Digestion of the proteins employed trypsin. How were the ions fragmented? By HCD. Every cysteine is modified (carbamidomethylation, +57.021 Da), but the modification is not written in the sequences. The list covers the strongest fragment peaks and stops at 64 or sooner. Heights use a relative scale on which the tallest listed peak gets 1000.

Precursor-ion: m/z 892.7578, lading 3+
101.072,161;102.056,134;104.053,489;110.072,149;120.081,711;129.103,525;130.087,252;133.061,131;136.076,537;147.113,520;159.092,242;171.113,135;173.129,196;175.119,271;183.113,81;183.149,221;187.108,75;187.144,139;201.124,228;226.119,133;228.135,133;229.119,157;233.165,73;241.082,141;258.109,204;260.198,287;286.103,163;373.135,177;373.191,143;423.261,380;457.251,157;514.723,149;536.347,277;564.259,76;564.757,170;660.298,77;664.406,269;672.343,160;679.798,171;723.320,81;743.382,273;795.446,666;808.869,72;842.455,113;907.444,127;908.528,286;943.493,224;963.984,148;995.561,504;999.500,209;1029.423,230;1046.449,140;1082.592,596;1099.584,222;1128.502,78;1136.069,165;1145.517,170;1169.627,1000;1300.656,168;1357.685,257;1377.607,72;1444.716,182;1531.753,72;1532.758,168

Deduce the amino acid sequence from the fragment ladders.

In neutral form, the 3+ precursor at m/z 892.7578 has a mass of 2675.252 Da.

y series, reading in from the C-terminus, initial value water plus a proton (19.018):
y1 147.113: +128.095 = K
y2 260.198: +113.085 = L/I
y3 423.261: +163.063 = Y
y4 536.347: +113.086 = L/I
y5 664.406: +128.059 = Q
y6 795.446: +131.040 = M
y7 908.528: +113.082 = L/I
y8 995.561: +87.033 = S
y9 1082.592: +87.031 = S
y10 1169.627: +87.035 = S
y11 1300.656: +131.029 = M
y12 1357.685: +57.029 = G
y13 1444.716: +87.031 = S
y14 1531.753: +87.037 = S
Whole peptide (MH+) minus the last y ion: 1144.51 = an unread stretch

b ladder, starting at 1.007 for a proton, read from the N-terminus:
b2 258.109: +257.102 = a mass that would fit A + W, or C(+57.02) + P, or E + Q
b3 373.135: +115.026 = D
b ion 1046.449: +673.314 = an unread stretch
b ion 1145.517: +99.068 = V

Reading, N- to C-terminus: {257.102}D{673.314}VSSGMSSSLMQLYLK (unresolved stretches are given as masses). Each L may be isoleucine.

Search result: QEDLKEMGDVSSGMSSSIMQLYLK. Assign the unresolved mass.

QE accounts for the 257.102 gap (calc. 257.101).
LKEMGD accounts for the 673.314 gap (calc. 673.311).
Calculated mass 2675.249 Da; observed 2675.252 Da.

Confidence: 0.99
Fragment ions: 147.113 is y1, 260.198 is y2, 423.261 is y3, 536.347 is y4, 664.406 is y5, 795.446 is y6, 908.528 is y7, 995.561 is y8, 1082.592 is y9, 1169.627 is y10, 1300.656 is y11, 1357.685 is y12, 1444.716 is y13, 1531.753 is y14, 258.109 is b2, 373.135 is b3, 1046.449 is b9, 1145.517 is b10, 660.298 is b12^2, 129.103 is y1-H2O, 130.087 is y1-NH3, 241.082 is b2-NH3, 1029.423 is b9-NH3, 514.723 is b9-H2O^2, 564.259 is b10-H2O^2, 679.798 is b13-H2O^2, 101.072 is a1, 173.129 is int. SI-CO, 183.113 is int. SI-H2O, 187.108 is int. VS, 201.124 is int. SI, 229.119 is int. DL, 373.191 is int. IMQ, 102.056 is imm E, 104.053 is imm M, 136.076 is imm Y